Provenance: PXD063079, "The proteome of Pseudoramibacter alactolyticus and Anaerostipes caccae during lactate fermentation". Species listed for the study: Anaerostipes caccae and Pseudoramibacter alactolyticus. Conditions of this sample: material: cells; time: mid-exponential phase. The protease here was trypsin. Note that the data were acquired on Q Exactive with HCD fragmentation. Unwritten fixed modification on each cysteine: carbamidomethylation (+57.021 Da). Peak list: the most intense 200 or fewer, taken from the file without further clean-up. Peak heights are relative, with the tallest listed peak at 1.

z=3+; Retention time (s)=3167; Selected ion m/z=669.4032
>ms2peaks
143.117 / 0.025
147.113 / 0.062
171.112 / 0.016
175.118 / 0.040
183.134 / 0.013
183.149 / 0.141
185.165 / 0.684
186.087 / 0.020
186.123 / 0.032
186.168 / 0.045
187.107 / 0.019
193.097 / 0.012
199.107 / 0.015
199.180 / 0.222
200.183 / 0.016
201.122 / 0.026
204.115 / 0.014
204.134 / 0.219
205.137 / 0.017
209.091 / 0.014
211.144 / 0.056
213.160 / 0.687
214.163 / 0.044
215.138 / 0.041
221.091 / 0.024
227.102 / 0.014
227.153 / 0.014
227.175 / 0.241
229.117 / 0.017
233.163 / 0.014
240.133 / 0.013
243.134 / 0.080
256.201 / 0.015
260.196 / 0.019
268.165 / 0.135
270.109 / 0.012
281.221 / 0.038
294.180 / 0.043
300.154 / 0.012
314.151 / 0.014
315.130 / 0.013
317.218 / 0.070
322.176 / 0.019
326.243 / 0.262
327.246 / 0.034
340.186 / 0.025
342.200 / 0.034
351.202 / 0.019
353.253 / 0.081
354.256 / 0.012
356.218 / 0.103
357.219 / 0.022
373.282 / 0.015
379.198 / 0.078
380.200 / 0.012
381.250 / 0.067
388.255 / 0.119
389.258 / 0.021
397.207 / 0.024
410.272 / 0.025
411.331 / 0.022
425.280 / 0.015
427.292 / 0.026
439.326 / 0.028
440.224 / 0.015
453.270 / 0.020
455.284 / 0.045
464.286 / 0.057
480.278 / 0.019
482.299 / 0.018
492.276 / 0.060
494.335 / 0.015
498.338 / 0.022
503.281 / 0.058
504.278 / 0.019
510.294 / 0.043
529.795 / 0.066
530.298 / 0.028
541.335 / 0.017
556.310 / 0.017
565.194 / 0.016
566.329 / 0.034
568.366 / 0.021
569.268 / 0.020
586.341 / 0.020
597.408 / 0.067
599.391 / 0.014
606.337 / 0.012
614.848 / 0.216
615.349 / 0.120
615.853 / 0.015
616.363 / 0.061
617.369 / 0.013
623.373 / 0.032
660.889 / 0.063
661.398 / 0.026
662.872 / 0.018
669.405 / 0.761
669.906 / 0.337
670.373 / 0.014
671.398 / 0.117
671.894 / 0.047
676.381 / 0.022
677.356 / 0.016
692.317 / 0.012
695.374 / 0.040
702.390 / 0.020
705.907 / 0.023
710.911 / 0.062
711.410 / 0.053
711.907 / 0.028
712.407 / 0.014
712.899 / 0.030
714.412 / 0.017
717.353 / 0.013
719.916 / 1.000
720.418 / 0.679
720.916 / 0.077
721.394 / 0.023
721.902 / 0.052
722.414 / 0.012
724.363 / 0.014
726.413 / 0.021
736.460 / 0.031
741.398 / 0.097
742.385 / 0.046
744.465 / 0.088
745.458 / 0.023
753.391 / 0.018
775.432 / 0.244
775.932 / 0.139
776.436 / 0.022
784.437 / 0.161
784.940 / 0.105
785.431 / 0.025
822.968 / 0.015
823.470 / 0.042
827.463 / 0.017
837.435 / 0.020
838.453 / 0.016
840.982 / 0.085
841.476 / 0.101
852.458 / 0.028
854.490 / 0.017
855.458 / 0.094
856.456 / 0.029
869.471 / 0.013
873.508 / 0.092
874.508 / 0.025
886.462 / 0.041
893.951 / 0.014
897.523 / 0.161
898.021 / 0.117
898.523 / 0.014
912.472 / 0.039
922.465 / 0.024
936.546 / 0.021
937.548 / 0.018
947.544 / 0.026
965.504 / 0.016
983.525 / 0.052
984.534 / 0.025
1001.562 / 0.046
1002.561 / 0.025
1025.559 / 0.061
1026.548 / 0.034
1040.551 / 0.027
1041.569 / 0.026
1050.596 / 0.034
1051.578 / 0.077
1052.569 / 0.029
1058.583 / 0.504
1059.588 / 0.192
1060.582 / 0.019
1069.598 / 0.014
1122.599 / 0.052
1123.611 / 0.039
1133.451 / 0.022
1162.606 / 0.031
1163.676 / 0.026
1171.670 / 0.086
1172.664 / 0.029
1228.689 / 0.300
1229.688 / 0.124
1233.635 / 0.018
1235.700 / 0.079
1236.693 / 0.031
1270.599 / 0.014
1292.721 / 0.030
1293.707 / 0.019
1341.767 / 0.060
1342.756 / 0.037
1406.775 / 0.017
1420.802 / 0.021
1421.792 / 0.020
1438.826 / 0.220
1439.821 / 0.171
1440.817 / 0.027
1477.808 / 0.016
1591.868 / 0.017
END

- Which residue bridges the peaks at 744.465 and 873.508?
  Gap of 129.043 observed, consistent with residue mass 129.043 for glutamate (E).

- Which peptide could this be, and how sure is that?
  IVLLEPLGIGQEKLDALGK
Probability correct: 0.99

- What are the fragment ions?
    143.117 int. LG-CO
  147.113 y1
  171.112 int. LG
  183.149 int. PL-CO
  185.165 a2
  186.087 int. GQ
  186.123 y2-H2O
  186.168 a2 M+1
  187.107 y2-NH3
  199.107 int. EP-CO
  199.180 int. LL-CO
  200.183 int. LL-CO M+1
  201.122 int. LD-CO
  204.134 y2
  205.137 y2 M+1
  209.091 int. EP-H2O
  211.144 int. PL
  213.160 b2
  214.163 b2 M+1
  215.138 int. LE-CO
  227.102 int. EP
  227.175 int. LL
  229.117 int. LD
  243.134 int. LE
  268.165 int. PLG
  300.154 int. LDA
  315.130 int. GQE
  317.218 y3
  322.176 int. LEP-H2O
  326.243 b3
  327.246 b3 M+1
  340.186 int. LEP
  356.218 int. LLE
  357.219 int. LLE M+1
  381.250 int. PLGI
  388.255 y4
  389.258 y4 M+1
  397.207 int. EPLG
  411.331 a4
  439.326 b4
  453.270 int. LLEP
  455.284 int. VLLE
  492.276 y9-H2O^2
  503.281 y5
  529.795 y10^2
  530.298 y10^2 M+1
  566.329 int. PLGIGQ
  568.366 b5
  586.341 y11^2
  606.337 y12-NH3^2
  614.848 y12^2
  615.349 y12^2 M+1
  615.853 y12^2 M+2
  616.363 y6
  617.369 y6 M+1
  662.872 y13-NH3^2
  669.405 precursor^3
  710.911 y14-H2O^2
  711.410 y14-H2O^2 M+1
  711.907 y14-H2O^2 M+2
  712.407 y14-H2O^2 M+3
  719.916 y14^2
  720.418 y14^2 M+1
  720.916 y14^2 M+2
  744.465 y7
  775.432 y15-H2O^2
  775.932 y15-H2O^2 M+1
  776.436 y15-H2O^2 M+2
  784.437 y15^2
  784.940 y15^2 M+1
  840.982 y16^2
  841.476 y16^2 M+1
  873.508 y8
  874.508 y8 M+1
  897.523 y17^2
  898.021 y17^2 M+1
  898.523 y17^2 M+2
  1001.562 y9
  1002.561 y9 M+1
  1058.583 y10
  1059.588 y10 M+1
  1060.582 y10 M+2
  1171.670 y11
  1172.664 y11 M+1
  1228.689 y12
  1229.688 y12 M+1
  1341.767 y13
  1420.802 y14-H2O
  1438.826 y14
  1439.821 y14 M+1
  1440.817 y14 M+2

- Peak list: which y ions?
  y1, y2, y3, y4, y5, y6, y7, y8, y9, y10, y11, y12, y13, y14, y15, y16 and y17.